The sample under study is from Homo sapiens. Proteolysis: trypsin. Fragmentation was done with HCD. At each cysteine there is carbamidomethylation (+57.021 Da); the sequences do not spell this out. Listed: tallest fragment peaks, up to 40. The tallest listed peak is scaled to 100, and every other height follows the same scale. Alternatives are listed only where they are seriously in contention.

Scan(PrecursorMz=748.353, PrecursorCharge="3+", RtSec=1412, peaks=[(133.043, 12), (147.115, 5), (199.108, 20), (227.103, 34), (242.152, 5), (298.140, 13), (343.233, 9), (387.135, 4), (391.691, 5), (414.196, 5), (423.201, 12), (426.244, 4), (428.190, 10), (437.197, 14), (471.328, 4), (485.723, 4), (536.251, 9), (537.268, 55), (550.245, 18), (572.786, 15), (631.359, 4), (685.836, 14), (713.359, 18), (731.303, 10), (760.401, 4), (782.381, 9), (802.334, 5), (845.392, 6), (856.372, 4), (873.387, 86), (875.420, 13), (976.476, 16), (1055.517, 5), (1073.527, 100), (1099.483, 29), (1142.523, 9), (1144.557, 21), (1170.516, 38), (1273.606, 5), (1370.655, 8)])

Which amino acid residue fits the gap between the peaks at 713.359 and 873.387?
The gap equals 160.028 and corresponds to cysteine (C) with carbamidomethylation, which has a residue mass of 160.031.

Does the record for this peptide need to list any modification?
Yes, modified as follows: acetylation on the N-terminus.

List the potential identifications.
[+42.0106]-NLREGTCPEAPTDECKPVK
Certainty: firm, 99%
Lower-ranked matches: none

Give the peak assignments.
1073.527 y9, 873.387 b7, 537.268 y9++, 1170.516 b10, 227.103 int(PE), 1099.483 b9, 1144.557 y10, 199.108 int(PT), 550.245 b9++, 713.359 b6, 976.476 y8, 572.786 y10++, 437.197 b7++, 685.836 y12++, 298.140 int(PEA), 875.420 y7, 133.043 C(cam) immonium, 731.303 int(PTDECK), 428.190 b7-H2O++, 1142.523 a10, 343.233 y3, 1370.655 y12, 845.392 a7, 242.152 a2, 1273.606 y11, 147.115 y1, 1055.517 y9-H2O, 760.401 y6, 387.135 int(CPE), 631.359 y5, 485.723 b8++, 426.244 b3, 471.328 y4

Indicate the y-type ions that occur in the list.
y1, y3, y4, y5, y6, y7, y8, y9, y10, y11 and y12.